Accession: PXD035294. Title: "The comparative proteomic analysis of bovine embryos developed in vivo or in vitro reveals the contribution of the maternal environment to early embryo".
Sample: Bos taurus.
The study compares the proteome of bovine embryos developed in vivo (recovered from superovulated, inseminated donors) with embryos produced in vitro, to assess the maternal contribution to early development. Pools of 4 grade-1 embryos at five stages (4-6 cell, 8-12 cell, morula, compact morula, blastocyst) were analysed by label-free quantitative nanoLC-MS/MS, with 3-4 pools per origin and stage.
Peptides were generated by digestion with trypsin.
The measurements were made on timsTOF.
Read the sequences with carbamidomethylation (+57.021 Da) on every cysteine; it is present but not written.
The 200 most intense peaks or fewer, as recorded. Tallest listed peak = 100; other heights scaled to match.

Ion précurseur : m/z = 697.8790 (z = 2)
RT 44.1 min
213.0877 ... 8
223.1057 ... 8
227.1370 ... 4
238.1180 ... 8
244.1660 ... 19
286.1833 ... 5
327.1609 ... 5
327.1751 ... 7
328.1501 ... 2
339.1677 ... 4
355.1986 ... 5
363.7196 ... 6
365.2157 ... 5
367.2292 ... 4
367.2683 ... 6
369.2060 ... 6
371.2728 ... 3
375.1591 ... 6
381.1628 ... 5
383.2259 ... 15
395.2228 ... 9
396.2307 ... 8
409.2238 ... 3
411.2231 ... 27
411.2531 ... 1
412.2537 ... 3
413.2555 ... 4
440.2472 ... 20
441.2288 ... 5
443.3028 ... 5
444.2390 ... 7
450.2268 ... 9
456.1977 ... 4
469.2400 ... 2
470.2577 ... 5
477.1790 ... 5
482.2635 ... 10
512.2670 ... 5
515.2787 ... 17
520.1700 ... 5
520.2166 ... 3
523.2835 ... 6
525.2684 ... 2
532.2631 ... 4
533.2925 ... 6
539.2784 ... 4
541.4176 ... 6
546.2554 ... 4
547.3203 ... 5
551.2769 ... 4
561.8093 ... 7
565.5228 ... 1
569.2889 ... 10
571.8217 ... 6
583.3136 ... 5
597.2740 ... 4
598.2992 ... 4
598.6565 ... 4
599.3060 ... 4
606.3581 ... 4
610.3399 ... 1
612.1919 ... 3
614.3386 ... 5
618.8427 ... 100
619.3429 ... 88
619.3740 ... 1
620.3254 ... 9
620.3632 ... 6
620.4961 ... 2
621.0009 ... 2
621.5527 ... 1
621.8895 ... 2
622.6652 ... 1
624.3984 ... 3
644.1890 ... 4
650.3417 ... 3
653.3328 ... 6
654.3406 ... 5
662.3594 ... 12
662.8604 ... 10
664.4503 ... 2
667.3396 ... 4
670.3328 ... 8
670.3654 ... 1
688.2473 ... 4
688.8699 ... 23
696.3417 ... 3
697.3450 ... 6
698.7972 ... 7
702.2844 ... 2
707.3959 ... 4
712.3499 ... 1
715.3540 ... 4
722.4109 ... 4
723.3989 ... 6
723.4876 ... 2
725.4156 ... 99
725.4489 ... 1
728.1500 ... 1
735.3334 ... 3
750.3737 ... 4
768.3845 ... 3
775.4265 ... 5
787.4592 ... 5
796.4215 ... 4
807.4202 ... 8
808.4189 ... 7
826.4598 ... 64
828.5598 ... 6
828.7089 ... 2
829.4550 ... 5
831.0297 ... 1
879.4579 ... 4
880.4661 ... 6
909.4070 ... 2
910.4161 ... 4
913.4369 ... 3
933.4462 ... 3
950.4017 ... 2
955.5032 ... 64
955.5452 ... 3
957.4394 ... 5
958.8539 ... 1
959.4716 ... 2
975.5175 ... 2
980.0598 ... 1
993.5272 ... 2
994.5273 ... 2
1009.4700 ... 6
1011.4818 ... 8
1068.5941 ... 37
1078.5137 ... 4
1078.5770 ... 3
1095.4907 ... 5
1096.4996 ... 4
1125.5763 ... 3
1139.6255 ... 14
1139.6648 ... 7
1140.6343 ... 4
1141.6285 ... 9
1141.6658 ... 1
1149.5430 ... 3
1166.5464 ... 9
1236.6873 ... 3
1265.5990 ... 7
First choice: ASPALETPIAAEPK (near certain, 99%)
Chemical formula: C62H103N15O21
Theoretical neutral mass: 1393.7453 Da
Error: -1.3 ppm
Bonds covered: 10 of 13
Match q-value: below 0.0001
Neutral mass: 1393.743 Da
Residues whose order the peaks leave open: P8-I9, A11-E12, P13-K14
What each peak is:
618.84  y12(2+)
725.42  y7
619.34  y12(2+) isotope
826.46  y8
955.50  y9
1068.59  y10
411.22  PALE internal
688.87  prec-18(2+)
440.25  b5
244.17  y2
515.28  y5
383.23  TPIA internal
1139.63  y11
662.36  y13(2+)
662.86  y13(2+) isotope
569.29  b6
670.33  b7
238.12  b3-18
561.81  y11-17(2+)
444.24  y4
880.47  b9
327.16  b4
512.27  PALET internal
441.23  LETP internal
355.20  y3-18
1140.63  y11 isotope
551.28  b6-18
707.40  y7-18
227.14  y2-17
412.25  a5
1236.69  y12
328.15  ETP internal
610.34  y6-18